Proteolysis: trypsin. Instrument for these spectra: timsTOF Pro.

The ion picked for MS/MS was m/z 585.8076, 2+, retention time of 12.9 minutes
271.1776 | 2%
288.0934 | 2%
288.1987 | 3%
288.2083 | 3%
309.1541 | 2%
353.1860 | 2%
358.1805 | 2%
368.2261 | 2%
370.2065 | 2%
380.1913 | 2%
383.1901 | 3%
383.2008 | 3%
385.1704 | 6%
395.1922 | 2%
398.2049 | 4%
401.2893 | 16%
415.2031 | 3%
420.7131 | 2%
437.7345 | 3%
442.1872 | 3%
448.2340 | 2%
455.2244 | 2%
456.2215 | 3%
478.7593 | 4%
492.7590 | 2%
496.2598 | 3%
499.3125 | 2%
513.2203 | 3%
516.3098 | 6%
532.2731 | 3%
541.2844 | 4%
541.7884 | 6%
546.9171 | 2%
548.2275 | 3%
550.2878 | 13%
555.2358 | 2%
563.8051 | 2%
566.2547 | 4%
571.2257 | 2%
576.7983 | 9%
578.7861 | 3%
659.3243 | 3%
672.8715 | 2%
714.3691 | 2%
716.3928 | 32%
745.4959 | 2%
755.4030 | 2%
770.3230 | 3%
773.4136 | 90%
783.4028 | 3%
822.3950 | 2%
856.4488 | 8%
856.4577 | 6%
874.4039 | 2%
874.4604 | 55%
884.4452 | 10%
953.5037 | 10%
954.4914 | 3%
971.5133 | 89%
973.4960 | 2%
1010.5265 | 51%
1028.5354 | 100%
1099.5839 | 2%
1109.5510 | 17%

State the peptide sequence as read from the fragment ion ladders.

The 2+ precursor at m/z 585.8076 corresponds to a neutral mass of 1169.601 Da.

y series, C-terminal residue first, counted from water plus a proton (19.018):
y2 288.1987: +269.1809 = tentatively L/I + R, order unknown
y3 401.2893: +113.0906 = L/I
y4 516.3098: +115.0205 = D
y6 716.3928: +200.0830 = tentatively A + E, order unknown
y7 773.4136: +57.0208 = G
y8 874.4604: +101.0468 = T
y9 971.5133: +97.0529 = P
y10 1028.5354: +57.0221 = G
y11 1099.5839: +71.0485 = A
Last y ion to whole peptide (MH+): 71.02 = A

In the b series, reading runs from the N-terminus and begins at a proton (1.007):
b? 398.2049: +397.1976 = residues left unassigned
b? 455.2244: +57.0195 = G
b? 770.3230: +315.0986 = residues left unassigned
MH+ - H2O - last b ion: 382.27 = residues left unassigned

Together the steps give AAGPTG<200.0830>DL<269.1809>, with each open stretch written as its mass. L is written for L/I.

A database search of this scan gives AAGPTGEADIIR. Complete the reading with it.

- EA: calculated 200.080, observed 200.0830
- IR: calculated 269.185, observed 269.1809
Whole peptide: calculated 1169.604 Da, measured 1169.601.

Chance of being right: 99%
Peak assignments:
288.1987 y2
401.2893 y3
516.3098 y4
716.3928 y6
773.4136 y7
874.4604 y8
437.7345 y8 2+
971.5133 y9
1028.5354 y10
1099.5839 y11
550.2878 y11 2+
398.2049 b5
455.2244 b6
770.3230 b9
271.1776 y2-NH3
755.4030 y7-H2O
856.4488 y8-H2O
953.5037 y9-H2O
954.4914 y9-NH3
1010.5265 y10-H2O
541.2844 y11-H2O 2+
380.1913 b5-H2O
566.2547 b7-H2O
370.2065 a5
576.7983 prec-H2O 2+
385.1704 internal PTGE